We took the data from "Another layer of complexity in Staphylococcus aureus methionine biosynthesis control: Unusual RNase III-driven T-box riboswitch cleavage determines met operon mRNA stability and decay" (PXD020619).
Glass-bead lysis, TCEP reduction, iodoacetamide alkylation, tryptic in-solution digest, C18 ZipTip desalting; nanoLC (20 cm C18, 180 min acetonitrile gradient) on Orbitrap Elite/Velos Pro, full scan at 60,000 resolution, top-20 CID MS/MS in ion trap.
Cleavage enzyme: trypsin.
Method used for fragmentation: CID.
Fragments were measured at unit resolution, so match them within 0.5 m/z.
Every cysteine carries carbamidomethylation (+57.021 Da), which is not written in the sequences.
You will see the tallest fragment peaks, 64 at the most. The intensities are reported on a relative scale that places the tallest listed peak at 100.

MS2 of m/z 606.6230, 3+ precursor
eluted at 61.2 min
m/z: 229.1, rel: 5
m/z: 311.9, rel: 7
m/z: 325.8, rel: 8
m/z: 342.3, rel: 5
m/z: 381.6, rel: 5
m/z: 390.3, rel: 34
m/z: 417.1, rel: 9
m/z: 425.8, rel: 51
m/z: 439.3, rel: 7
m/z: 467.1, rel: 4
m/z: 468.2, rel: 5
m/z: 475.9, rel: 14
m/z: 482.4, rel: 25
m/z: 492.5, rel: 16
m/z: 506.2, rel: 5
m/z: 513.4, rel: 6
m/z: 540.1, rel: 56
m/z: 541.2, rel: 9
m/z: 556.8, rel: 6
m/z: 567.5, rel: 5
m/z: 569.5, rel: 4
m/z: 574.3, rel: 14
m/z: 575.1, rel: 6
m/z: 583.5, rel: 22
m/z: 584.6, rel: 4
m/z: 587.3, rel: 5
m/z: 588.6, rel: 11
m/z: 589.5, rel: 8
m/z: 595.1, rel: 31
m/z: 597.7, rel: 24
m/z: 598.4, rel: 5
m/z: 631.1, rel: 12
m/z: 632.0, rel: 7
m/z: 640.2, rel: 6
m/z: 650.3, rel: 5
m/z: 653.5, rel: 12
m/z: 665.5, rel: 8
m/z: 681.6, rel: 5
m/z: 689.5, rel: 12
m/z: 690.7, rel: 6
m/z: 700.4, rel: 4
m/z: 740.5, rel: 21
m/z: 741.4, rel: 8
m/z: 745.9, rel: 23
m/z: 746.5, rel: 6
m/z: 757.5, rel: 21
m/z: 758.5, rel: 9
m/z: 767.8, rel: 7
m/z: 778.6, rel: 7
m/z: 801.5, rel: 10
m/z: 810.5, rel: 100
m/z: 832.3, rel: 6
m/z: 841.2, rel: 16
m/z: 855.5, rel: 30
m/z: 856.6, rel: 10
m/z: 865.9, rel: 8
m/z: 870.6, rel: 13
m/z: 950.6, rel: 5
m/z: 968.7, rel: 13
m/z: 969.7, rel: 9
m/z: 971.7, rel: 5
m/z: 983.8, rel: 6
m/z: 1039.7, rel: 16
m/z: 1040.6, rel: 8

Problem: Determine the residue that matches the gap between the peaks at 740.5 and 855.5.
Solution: Peak-to-peak difference 115.0; matches aspartate (D), residue mass 115.0.

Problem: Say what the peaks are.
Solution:
b9++: 540.1
b7++: 425.8
b6++: 390.3
y7: 855.5
b8++: 482.4
b10++: 583.5
y6: 740.5
y9: 1039.7
y14++: 841.2
y8-H2O++: 475.9
b10-H2O++: 574.3
y8: 968.7
b11-H2O++: 631.1
y5: 653.5
y7 isotope: 856.6
y8 isotope: 969.7
b5++: 325.8
y9 isotope: 1040.6
y6 isotope: 741.4
y3: 439.3
b4: 513.4
b5: 650.3
y8-H2O: 950.6

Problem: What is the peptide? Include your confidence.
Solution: HFNNHEALDSLTYTR
ID confidence: 0.99
Close rivals: none close